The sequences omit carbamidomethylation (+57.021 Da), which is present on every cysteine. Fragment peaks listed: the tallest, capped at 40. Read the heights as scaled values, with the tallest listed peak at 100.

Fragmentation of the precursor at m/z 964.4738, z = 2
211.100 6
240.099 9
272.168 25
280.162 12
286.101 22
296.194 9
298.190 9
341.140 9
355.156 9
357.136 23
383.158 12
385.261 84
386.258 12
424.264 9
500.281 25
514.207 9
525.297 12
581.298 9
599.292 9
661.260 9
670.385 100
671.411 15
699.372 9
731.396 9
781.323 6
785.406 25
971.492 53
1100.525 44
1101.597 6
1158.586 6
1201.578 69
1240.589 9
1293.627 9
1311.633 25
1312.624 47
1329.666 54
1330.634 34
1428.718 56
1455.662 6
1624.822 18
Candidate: DSTPVVQTEWDGIDLPR (prob. 99%)
Mods: none | Elemental formula: C84H130N22O30 | Precursor error: +0.4 ppm | Cleavages seen: 11 of 16 | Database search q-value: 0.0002 | Protein match: LRAT domain-containing protein (GSONMT00039051001, A0A060YY72) | Residues whose order the peaks leave open: D1-T3, P4-V5, G12-I13, P16-R17
Identified fragments: 272.17 y2, 385.26 y3, 500.28 y4, 670.39 y6, 785.41 y7, 971.49 y8, 1100.53 y9, 1201.58 y10, 1329.67 y11, 1428.72 y12, 1624.82 y14, 599.29 b6, 1311.63 y11-H2O, 1312.62 y11-NH3, 286.10 b3-H2O, 383.16 b4-H2O, 581.30 b6-H2O, 296.19 PVV internal, 525.30 PVVQT internal

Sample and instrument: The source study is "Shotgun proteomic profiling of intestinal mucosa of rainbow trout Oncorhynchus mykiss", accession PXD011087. The analysed material came from Oncorhynchus mykiss. The sample: material: posterior intestinal mucosa; treatment: Yersinia ruckeri biotype 2 (A7959-11) bath exposure; time: 3 days post exposure; extract: FASP tryptic digest. Peptides were generated by digestion with trypsin. MS instrument: TripleTOF 5600.